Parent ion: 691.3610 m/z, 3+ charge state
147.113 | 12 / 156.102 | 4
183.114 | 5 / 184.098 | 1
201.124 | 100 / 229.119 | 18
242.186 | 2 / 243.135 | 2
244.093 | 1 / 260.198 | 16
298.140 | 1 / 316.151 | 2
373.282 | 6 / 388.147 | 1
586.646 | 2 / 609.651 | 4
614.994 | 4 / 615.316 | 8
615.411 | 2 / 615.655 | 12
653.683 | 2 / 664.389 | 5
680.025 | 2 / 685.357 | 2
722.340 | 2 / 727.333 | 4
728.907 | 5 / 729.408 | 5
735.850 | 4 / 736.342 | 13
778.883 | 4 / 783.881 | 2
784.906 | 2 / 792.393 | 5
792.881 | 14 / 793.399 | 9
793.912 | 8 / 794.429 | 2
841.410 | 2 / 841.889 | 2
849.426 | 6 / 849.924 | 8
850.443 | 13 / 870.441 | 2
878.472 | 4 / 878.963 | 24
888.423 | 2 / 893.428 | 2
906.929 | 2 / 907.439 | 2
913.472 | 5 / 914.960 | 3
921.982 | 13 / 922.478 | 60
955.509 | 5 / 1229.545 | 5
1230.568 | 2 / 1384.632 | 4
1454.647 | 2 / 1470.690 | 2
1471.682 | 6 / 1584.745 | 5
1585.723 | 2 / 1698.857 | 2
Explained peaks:
  147.11 y1
  260.20 y2
  373.28 y3
  615.41 y5
  664.39 y11^2
  728.91 y12^2
  850.44 y14^2
  878.96 y15^2
  922.48 y16^2
  615.32 y16^3
  229.12 b2
  316.15 b3
  906.93 b16^2
  242.19 y2-H2O
  784.91 y13-NH3^2
  870.44 y15-NH3^2
  913.47 y16-H2O^2
  298.14 b3-H2O
  841.89 b15-NH3^2
  201.12 a2
  685.36 precursor-H2O^3
  243.14 int. LE
  244.09 int. NE
  388.15 int. SGNE
  615.66 y16^3 iso1
  729.41 y12^2 iso1
Top candidate: DLSGNEESKRPEN[+0.9840]LEILK (prob. 90%)
PTMs: deamidation on N13
Chemical formula: C87H146N24O34
Share of listed intensity explained: 65%
Bond coverage: 9 of 17
Precursor neutral mass: 2071.061 Da
Stretches of unproven order: D1-L2, N5-E6, S8-N13, L14-E15

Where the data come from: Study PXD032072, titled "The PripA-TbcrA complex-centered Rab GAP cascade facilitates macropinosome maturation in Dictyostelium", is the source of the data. Organism of origin: Dictyostelium discoideum. The protease here was trypsin. Measured on Q Exactive (HCD).